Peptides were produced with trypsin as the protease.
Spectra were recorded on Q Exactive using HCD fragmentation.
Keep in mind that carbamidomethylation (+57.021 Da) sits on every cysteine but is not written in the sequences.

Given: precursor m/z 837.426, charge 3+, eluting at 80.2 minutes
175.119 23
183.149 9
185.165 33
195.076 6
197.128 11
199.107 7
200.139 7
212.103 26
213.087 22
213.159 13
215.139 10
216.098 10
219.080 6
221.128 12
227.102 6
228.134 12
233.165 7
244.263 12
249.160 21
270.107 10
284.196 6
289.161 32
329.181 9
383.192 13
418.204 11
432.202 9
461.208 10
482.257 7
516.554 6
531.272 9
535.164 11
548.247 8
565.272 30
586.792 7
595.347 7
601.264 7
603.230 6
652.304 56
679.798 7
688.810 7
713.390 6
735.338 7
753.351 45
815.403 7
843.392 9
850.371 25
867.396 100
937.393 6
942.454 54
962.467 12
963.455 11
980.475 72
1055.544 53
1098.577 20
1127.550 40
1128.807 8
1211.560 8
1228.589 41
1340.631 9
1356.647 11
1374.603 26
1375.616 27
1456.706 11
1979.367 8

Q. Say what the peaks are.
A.
m/z 175.119: y1
m/z 289.161: y3
m/z 418.204: y4
m/z 565.272: y5
m/z 652.304: y6
m/z 753.351: y7
m/z 867.396: y8
m/z 980.475: y9
m/z 1127.550: y10
m/z 1228.589: y11
m/z 1356.647: y12
m/z 213.159: b2
m/z 482.257: b5
m/z 595.347: b6
m/z 942.454: b9
m/z 1055.544: b10
m/z 548.247: y5-NH3
m/z 735.338: y7-H2O
m/z 850.371: y8-NH3
m/z 962.467: y9-H2O
m/z 963.455: y9-NH3
m/z 1211.560: y11-NH3
m/z 185.165: a2
m/z 200.139: internal VQ-CO
m/z 213.087: internal PD
m/z 216.098: internal NT
m/z 219.080: internal AM(ox)
m/z 228.134: internal VQ
m/z 270.107: internal GPD
m/z 329.181: internal VQT
m/z 383.192: internal LGPD
m/z 461.208: internal LAM(ox)E

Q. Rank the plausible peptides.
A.
#1 VLGPDLAM(ox)EIVQTFLNTSFEGGR (confidence 99%)